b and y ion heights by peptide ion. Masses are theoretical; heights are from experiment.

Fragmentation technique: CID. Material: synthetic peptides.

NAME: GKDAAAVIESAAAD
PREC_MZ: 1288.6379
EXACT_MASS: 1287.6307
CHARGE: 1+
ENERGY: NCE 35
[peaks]
* 443.225 = 10 (b5)
* 514.262 = 40 (b6)
* 613.330 = 90 (b7)
* 726.414 = 130 (b8)
* 855.457 = 160 (b9)
* 942.489 = 120 (b10)
* 988.495 = 10 (y11)
* 1013.526 = 420 (b11)
* 1084.563 = 699 (b12)
* 1155.600 = 999 (b13)
//

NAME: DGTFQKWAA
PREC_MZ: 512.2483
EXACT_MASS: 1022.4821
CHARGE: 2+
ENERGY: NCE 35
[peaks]
* 161.092 = 40 (y2)
* 274.103 = 50 (b3)
* 347.171 = 40 (y3)
* 375.700 = 20 (y6^2)
* 421.172 = 30 (b4)
* 426.224 = 50 (y7^2)
* 432.206 = 140 (b7^2)
* 454.735 = 110 (y8^2)
* 467.725 = 999 (b8^2)
* 475.266 = 110 (y4)
* 549.230 = 80 (b5)
* 603.325 = 120 (y5)
* 677.325 = 50 (b6)
* 750.393 = 140 (y6)
* 863.405 = 250 (b7)
* 934.442 = 120 (b8)
//

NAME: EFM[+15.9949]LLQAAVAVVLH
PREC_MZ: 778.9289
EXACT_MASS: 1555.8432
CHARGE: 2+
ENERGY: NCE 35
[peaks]
* 269.161 = 158 (y2)
* 354.724 = 210 (y7^2)
* 368.229 = 473 (y3)
* 424.154 = 105 (b3)
* 454.272 = 53 (y9^2)
* 467.298 = 421 (y4)
* 510.814 = 315 (y10^2)
* 537.238 = 210 (b4)
* 538.335 = 579 (y5)
* 567.356 = 210 (y11^2)
* 637.403 = 736 (y6)
* 640.873 = 315 (y12^2)
* 650.322 = 683 (b5)
* 708.440 = 841 (y7)
* 714.408 = 473 (y13^2)
* 849.417 = 210 (b7)
* 907.536 = 999 (y9)
* 920.455 = 210 (b8)
* 1019.523 = 210 (b9)
* 1020.620 = 473 (y10)
* 1090.560 = 368 (b10)
* 1133.704 = 105 (y11)
* 1189.629 = 210 (b11)
* 1288.697 = 105 (b12)
* 1401.781 = 105 (b13)
//

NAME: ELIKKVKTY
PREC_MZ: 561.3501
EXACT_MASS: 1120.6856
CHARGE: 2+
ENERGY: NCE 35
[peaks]
* 242.660 = 77 (b4^2)
* 243.134 = 307 (b2)
* 283.129 = 538 (y2)
* 356.218 = 230 (b3)
* 383.745 = 77 (y6^2)
* 411.224 = 999 (y3)
* 420.289 = 615 (b7^2)
* 440.287 = 768 (y7^2)
* 470.813 = 768 (b8^2)
* 484.313 = 230 (b4)
* 496.829 = 538 (y8^2)
* 510.292 = 384 (y4)
* 612.408 = 154 (b5)
* 638.387 = 768 (y5)
* 711.476 = 384 (b6)
* 766.482 = 768 (y6)
* 839.571 = 461 (b7)
* 879.566 = 384 (y7)
//

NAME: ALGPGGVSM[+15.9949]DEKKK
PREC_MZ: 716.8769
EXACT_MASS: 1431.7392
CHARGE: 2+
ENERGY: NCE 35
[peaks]
* 242.150 = 20 (b3)
* 275.208 = 60 (y2)
* 339.203 = 40 (b4)
* 396.224 = 20 (b5)
* 403.303 = 70 (y3)
* 441.223 = 20 (y7^2)
* 453.246 = 30 (b6)
* 490.758 = 30 (y8^2)
* 519.268 = 40 (y9^2)
* 532.345 = 170 (y4)
* 547.779 = 40 (y10^2)
* 552.314 = 210 (b7)
* 579.777 = 30 (b12^2)
* 596.306 = 420 (y11^2)
* 624.816 = 999 (y12^2)
* 639.346 = 60 (b8)
* 643.824 = 150 (b13^2)
* 647.372 = 90 (y5)
* 681.358 = 709 (y13^2)
* 786.381 = 30 (b9)
* 794.408 = 60 (y6)
* 881.440 = 200 (y7)
* 901.408 = 130 (b10)
* 980.508 = 40 (y8)
* 1030.451 = 70 (b11)
* 1037.530 = 60 (y9)
* 1094.551 = 40 (y10)
* 1158.546 = 80 (b12)
* 1191.604 = 30 (y11)
* 1248.625 = 50 (y12)
* 1286.641 = 60 (b13)
//

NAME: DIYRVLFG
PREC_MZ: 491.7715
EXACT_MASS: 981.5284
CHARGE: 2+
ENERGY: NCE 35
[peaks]
* 223.108 = 440 (y2)
* 229.118 = 70 (b2)
* 336.192 = 50 (y3)
* 377.716 = 40 (y6^2)
* 380.721 = 60 (b6^2)
* 392.182 = 40 (b3)
* 434.258 = 50 (y7^2)
* 435.260 = 80 (y4)
* 454.255 = 989 (b7^2)
* 548.283 = 30 (b4)
* 591.361 = 20 (y5)
* 647.351 = 60 (b5)
* 754.425 = 410 (y6)
* 760.435 = 999 (b6)
//

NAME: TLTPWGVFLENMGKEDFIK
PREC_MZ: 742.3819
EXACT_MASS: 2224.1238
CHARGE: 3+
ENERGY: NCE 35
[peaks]
* 215.139 = 13 (b2)
* 316.187 = 51 (b3)
* 541.271 = 13 (y9^2)
* 813.913 = 63 (y14^2)
* 906.953 = 126 (y15^2)
* 955.479 = 999 (y16^2)
* 1006.003 = 898 (y17^2)
//

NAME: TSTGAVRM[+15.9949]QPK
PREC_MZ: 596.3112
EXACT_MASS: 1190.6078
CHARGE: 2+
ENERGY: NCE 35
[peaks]
* 244.166 = 450 (y2)
* 372.224 = 50 (y3)
* 418.193 = 50 (b5)
* 451.747 = 200 (y8^2)
* 474.732 = 150 (b9^2)
* 502.271 = 549 (y9^2)
* 517.262 = 100 (b6)
* 519.260 = 150 (y4)
* 523.258 = 150 (b10^2)
* 545.787 = 450 (y10^2)
* 673.363 = 150 (b7)
* 675.361 = 200 (y5)
* 774.429 = 250 (y6)
* 820.398 = 150 (b8)
* 845.466 = 100 (y7)
* 902.488 = 200 (y8)
* 948.457 = 999 (b9)
* 1003.535 = 50 (y9)
* 1045.510 = 200 (b10)
//

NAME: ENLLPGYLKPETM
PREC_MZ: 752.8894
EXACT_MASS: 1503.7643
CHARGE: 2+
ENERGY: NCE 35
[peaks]
* 244.093 = 30 (b2)
* 357.177 = 180 (b3)
* 470.261 = 140 (b4)
* 477.201 = 80 (y4)
* 518.263 = 50 (y9^2)
* 567.314 = 20 (b5)
* 574.805 = 40 (y10^2)
* 605.296 = 100 (y5)
* 624.335 = 20 (b6)
* 627.840 = 10 (b11^2)
* 678.364 = 110 (b12^2)
* 688.368 = 40 (y12^2)
* 718.380 = 80 (y6)
* 787.398 = 30 (b7)
* 881.444 = 30 (y7)
* 900.483 = 70 (b8)
* 938.465 = 30 (y8)
* 1028.578 = 50 (b9)
* 1035.518 = 999 (y9)
* 1148.602 = 40 (y10)
* 1261.686 = 10 (y11)
//

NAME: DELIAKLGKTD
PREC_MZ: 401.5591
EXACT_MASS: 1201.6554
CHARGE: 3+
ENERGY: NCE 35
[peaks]
* 245.077 = 170 (b2)
* 267.150 = 20 (y5^2)
* 331.198 = 20 (y6^2)
* 335.692 = 30 (b6^2)
* 358.161 = 50 (b3)
* 366.716 = 150 (y7^2)
* 392.234 = 20 (b7^2)
* 420.209 = 40 (y4)
* 423.258 = 230 (y8^2)
* 471.245 = 40 (b4)
* 479.800 = 999 (y9^2)
* 533.293 = 40 (y5)
* 535.316 = 20 (b10^2)
* 542.282 = 10 (b5)
* 544.322 = 20 (y10^2)
* 732.425 = 10 (y7)
//

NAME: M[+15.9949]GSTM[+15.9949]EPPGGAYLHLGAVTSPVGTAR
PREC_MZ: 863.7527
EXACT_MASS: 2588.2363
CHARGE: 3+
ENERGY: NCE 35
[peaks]
* 540.179 = 20 (b5)
* 564.822 = 10 (y12^2)
* 600.346 = 250 (y6)
* 633.352 = 70 (y13^2)
* 669.222 = 110 (b6)
* 687.378 = 70 (y7)
* 731.310 = 90 (b14^2)
* 766.275 = 20 (b7)
* 771.425 = 10 (y15^2)
* 787.853 = 80 (b15^2)
* 788.426 = 140 (y8)
* 806.944 = 30 (y16^2)
* 816.363 = 50 (b16^2)
* 835.455 = 150 (y17^2)
* 851.882 = 130 (b17^2)
* 887.495 = 50 (y9)
* 901.416 = 50 (b18^2)
* 912.492 = 80 (y19^2)
* 920.349 = 30 (b9)
* 951.940 = 70 (b19^2)
* 958.532 = 40 (y10)
* 961.018 = 999 (y20^2)
* 977.370 = 80 (b10)
* 995.456 = 120 (b20^2)
* 1015.553 = 210 (y11)
* 1025.539 = 170 (y21^2)
* 1043.982 = 10 (b21^2)
* 1048.407 = 10 (b11)
* 1093.516 = 20 (b22^2)
* 1099.057 = 120 (y22^2)
* 1128.637 = 80 (y12)
* 1149.581 = 130 (y23^2)
* 1172.551 = 10 (b24^2)
* 1193.097 = 20 (y24^2)
* 1211.471 = 20 (b12)
* 1265.696 = 20 (y13)
* 1324.555 = 20 (b13)
//

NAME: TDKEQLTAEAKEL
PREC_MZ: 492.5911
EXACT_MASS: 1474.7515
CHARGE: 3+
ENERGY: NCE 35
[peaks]
* 173.092 = 60 (b3^2)
* 195.123 = 10 (y3^2)
* 217.082 = 90 (b2)
* 261.145 = 80 (y2)
* 295.163 = 60 (y5^2)
* 301.643 = 40 (b5^2)
* 330.682 = 300 (y6^2)
* 345.177 = 90 (b3)
* 358.185 = 320 (b6^2)
* 381.206 = 490 (y7^2)
* 389.239 = 120 (y3)
* 408.709 = 659 (b7^2)
* 437.748 = 110 (y8^2)
* 444.227 = 549 (b8^2)
* 460.277 = 559 (y4)
* 474.219 = 330 (b4)
* 501.777 = 50 (y9^2)
* 508.748 = 200 (b9^2)
* 544.267 = 100 (b10^2)
* 566.298 = 30 (y10^2)
* 589.319 = 949 (y5)
* 602.278 = 200 (b5)
* 608.314 = 340 (b11^2)
* 630.346 = 340 (y11^2)
* 660.356 = 999 (y6)
* 672.836 = 689 (b12^2)
* 687.859 = 110 (y12^2)
* 715.362 = 370 (b6)
* 761.404 = 320 (y7)
* 816.410 = 170 (b7)
* 887.447 = 50 (b8)
* 1087.527 = 20 (b10)
//

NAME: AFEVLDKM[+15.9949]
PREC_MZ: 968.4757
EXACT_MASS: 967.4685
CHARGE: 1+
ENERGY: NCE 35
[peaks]
* 294.148 = 170 (y2)
* 348.155 = 230 (b3)
* 409.175 = 350 (y3)
* 447.224 = 599 (b4)
* 522.259 = 350 (y4)
* 560.308 = 849 (b5)
* 621.328 = 430 (y5)
* 675.335 = 999 (b6)
* 750.370 = 130 (y6)
* 803.430 = 519 (b7)
* 897.439 = 50 (y7)
//